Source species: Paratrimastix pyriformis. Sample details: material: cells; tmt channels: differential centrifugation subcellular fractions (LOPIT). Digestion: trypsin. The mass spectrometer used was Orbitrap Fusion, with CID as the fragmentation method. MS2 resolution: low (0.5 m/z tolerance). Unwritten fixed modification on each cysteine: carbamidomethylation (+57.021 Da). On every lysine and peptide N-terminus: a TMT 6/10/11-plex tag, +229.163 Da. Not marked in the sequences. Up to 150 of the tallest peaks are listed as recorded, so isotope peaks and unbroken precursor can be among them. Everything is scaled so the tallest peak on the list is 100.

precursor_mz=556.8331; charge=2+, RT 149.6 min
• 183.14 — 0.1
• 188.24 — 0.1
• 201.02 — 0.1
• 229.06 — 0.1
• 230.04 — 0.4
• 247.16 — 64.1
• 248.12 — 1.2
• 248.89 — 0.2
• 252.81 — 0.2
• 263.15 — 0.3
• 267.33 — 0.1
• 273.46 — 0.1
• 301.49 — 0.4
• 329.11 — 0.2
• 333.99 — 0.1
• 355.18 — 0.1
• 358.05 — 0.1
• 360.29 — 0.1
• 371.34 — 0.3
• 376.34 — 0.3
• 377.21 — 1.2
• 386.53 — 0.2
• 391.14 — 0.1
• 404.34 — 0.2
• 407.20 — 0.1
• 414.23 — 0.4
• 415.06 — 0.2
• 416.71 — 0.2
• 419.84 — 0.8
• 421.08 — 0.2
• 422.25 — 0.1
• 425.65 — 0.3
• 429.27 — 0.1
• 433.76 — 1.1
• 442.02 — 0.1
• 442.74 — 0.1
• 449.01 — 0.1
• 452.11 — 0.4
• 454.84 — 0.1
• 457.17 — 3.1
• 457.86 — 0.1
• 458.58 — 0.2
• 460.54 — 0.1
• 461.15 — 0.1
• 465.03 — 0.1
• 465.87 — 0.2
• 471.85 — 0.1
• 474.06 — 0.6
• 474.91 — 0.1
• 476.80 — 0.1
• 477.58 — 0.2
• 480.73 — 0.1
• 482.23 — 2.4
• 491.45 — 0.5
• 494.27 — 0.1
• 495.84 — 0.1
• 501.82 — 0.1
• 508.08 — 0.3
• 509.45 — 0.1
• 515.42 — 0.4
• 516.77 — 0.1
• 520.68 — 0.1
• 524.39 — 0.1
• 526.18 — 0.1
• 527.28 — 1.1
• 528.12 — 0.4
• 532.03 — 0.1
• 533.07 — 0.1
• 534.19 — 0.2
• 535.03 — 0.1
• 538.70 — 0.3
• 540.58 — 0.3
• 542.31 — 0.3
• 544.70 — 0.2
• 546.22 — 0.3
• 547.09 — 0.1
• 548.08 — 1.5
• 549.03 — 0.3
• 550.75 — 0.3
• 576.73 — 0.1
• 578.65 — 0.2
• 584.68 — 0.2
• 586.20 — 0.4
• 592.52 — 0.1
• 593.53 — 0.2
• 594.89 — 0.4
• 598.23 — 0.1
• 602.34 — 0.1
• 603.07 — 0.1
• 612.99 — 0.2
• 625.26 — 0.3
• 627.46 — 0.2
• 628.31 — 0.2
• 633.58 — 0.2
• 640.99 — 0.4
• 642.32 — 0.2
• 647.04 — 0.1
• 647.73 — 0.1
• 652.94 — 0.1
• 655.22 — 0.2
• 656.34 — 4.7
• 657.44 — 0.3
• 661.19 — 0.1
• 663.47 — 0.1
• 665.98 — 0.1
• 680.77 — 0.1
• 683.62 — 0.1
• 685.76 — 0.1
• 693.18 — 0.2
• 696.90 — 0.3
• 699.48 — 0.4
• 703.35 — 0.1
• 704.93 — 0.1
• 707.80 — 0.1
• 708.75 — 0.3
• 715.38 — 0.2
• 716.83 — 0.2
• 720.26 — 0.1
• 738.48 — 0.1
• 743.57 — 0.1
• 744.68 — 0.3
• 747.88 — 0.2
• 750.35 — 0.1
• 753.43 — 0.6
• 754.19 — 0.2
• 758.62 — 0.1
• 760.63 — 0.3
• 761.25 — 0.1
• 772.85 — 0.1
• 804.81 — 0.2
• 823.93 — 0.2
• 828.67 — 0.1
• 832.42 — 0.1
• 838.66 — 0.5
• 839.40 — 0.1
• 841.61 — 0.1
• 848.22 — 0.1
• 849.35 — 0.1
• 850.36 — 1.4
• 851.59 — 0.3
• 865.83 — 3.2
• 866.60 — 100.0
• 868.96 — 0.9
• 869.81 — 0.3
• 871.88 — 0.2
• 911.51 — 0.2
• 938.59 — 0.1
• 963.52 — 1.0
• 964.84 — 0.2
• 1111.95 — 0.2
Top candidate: ALLEPIPM (prob. 99%)
Modifications: only the fixed ones | Chemical formula: C49[13C]4H90N9[15N]O13S | Error: +0.2 ppm | Bond coverage: 3 of 7 | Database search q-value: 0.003 | From protein: Uncharacterized protein (PAPYR_1427, A0ABQ8USX2) | Organism: Paratrimastix pyriformis | Precursor neutral mass: 1111.652 Da | Termini: one end was not made by the enzyme | Order not shown by the fragments: A1-E4, P5-I6
Annotated peaks:
- y2, 247.16
- y4, 457.17
- b7++, 482.23
- b4, 656.34
- b4 M+1, 657.44
- b6, 866.60